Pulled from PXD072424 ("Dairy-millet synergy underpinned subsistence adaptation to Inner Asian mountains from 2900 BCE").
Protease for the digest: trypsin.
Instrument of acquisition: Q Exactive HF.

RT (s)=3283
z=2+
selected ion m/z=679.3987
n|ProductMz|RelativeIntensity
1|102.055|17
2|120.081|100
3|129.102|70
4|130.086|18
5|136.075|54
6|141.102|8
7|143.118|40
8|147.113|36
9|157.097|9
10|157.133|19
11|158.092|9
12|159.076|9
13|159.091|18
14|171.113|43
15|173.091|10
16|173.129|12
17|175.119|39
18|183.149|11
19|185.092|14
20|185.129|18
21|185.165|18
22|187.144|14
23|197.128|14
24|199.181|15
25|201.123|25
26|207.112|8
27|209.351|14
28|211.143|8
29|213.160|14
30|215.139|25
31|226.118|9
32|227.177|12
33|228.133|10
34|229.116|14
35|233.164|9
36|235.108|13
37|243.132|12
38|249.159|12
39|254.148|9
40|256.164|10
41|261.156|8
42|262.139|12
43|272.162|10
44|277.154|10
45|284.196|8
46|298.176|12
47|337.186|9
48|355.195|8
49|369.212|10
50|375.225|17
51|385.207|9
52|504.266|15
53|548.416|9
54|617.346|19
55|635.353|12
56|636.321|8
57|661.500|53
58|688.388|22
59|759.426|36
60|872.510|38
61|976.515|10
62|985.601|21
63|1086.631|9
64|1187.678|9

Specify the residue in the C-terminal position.
Residue: lysine (K).

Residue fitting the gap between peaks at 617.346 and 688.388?
Subtraction gives 71.042, which matches the residue mass of alanine (A) (71.037).

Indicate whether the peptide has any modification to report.
The answer is no.

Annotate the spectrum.
y_1	147.113
y_2	262.139
y_3	375.225
y_4	504.266
y_5	617.346
y_6	688.388
y_7	759.426
y_8	872.510
y_9	985.601
y_10	1086.631
y_11	1187.678
b_2	171.113
b_3	272.162
y_1-H2O	129.102
y_1-NH3	130.086
b_3-H2O	254.148
b_4-H2O	355.195
a_2	143.118
int(LAA)	256.164
int(AALE)	385.207
imm. E	102.055

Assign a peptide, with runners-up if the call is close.
VATTLLAALELDK 0.99

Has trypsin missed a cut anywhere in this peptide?
No missed cleavages.

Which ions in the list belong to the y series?
y1, y2, y3, y4, y5, y6, y7, y8, y9, y10 and y11.

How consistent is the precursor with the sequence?
Computed m/z 679.4005, giving -2.6 ppm error.

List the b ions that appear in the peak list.
b2 and b3.